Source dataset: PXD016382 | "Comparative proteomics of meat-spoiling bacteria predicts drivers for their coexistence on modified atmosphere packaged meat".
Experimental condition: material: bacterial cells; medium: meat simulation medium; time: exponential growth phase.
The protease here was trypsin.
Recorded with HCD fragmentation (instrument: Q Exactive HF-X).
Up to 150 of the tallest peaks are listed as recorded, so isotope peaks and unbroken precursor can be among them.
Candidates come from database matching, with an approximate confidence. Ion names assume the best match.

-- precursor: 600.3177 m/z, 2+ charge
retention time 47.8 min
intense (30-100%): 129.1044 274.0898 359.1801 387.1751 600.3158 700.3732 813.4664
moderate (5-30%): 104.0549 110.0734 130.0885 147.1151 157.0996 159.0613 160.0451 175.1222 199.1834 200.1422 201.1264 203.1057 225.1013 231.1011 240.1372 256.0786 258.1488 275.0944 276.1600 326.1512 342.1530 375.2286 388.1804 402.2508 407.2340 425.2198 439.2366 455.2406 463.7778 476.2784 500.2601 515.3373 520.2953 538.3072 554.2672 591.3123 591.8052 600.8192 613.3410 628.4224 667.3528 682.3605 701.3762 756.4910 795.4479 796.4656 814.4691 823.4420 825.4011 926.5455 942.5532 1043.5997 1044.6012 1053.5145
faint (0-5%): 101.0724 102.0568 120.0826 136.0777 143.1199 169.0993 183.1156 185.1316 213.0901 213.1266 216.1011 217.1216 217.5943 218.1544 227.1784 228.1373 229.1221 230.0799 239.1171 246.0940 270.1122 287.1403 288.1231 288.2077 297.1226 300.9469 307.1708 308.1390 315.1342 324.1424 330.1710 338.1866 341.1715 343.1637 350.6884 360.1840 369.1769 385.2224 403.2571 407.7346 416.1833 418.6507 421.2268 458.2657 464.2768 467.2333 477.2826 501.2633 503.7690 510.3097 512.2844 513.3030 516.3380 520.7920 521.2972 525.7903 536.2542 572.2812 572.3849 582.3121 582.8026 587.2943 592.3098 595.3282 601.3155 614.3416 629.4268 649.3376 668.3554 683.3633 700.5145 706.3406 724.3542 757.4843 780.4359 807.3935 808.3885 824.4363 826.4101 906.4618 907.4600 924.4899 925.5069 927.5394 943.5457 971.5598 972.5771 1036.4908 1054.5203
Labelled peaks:
102.0568	immonium E
104.0549	immonium M
110.0734	immonium H
129.1044	y1-H2O
130.0885	y1-NH3
147.1151	y1
160.0451	b1
183.1156	int IS-H2O
199.1834	int II-CO
200.1422	int NI-CO
201.1264	int IS
225.1013	int SH
227.1784	int II
228.1373	int NI
229.1221	int VE
239.1171	int HT
246.0940	a2
256.0786	b2-H2O
258.1488	y2-H2O
274.0898	b2
275.0944	b2 isotope
276.1600	y2
307.1708	y5^2+
308.1390	int SHT-H2O
326.1512	int SHT
330.1710	int TVE
338.1866	int ISH
350.6884	y6^2+
359.1801	a3
360.1840	a3 isotope
375.2286	y3
387.1751	b3
388.1804	b3 isotope
407.2340	y7^2+
407.7346	y7^2+ isotope
425.2198	int SHTV
439.2366	int ISHT
458.2657	y4-H2O
463.7778	y8^2+
464.2768	y8^2+ isotope
467.2333	int HTVE
476.2784	y4
477.2826	y4 isotope
500.2601	b4
501.2633	b4 isotope
512.2844	y9-NH3^2+
587.2943	b5
591.3123	precursor-H2O^2+
591.8052	precursor-NH3^2+
592.3098	precursor-NH3^2+ isotope
595.3282	y5-H2O
600.3158	precursor^2+
600.8192	precursor^2+ isotope
601.3155	precursor^2+ 2nd isotope
613.3410	y5
614.3416	y5 isotope
682.3605	y6-H2O
683.3633	y6-H2O isotope
700.3732	y6
701.3762	y6 isotope
706.3406	b6-H2O
724.3542	b6
795.4479	y7-H2O
807.3935	b7-H2O
813.4664	y7
814.4691	y7 isotope
825.4011	b7
826.4101	b7 isotope
906.4618	b8-H2O
907.4600	b8-H2O isotope
926.5455	y8
1036.4908	b9-NH3
1053.5145	b9
1054.5203	b9 isotope
Proposed peptide: (fo)-MNIISHTVEK (90%)
Modified residues: formylation on the N-terminus | Calculated mass: 1198.6016 Da | Precursor error: +16.0 ppm | Explained intensity: 72% | Backbone bonds with an ion: 9 of 9 | Order not fixed by the main ion series: none